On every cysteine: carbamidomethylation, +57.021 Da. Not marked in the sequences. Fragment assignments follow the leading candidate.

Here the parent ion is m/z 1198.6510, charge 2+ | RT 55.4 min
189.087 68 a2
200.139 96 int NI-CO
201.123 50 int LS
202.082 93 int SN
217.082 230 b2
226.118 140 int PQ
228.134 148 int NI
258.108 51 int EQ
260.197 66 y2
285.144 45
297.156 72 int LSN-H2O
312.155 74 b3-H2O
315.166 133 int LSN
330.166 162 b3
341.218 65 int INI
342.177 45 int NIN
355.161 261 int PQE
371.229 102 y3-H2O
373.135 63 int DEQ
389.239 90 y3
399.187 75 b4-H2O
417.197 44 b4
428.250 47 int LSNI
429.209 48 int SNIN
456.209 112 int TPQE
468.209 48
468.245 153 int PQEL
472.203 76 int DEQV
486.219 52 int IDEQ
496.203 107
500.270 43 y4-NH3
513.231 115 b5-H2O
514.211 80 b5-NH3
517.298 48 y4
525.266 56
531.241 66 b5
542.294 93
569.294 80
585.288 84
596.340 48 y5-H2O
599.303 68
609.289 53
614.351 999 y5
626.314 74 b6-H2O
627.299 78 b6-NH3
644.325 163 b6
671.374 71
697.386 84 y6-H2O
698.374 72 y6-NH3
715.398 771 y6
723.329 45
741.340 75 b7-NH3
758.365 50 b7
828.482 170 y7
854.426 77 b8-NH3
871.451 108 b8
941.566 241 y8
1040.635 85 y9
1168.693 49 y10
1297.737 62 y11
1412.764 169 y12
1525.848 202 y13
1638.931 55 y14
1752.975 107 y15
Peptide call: SELSNINIIDEQVLITPQELK (confident)
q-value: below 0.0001
Protein match: Phospho-2-dehydro-3-deoxyheptonate aldolase (aroF, B6EGC3)
Position in protein: 4-24
Observed mass: 2395.287 Da
Order not shown by the fragments: S1-E2, L20-K21

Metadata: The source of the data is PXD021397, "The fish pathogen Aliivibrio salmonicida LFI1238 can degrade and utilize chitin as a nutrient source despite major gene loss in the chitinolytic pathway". Biological source: Aliivibrio salmonicida LFI1238. Enzyme: trypsin. Instrument used: Q Exactive. Fragmentation used: HCD.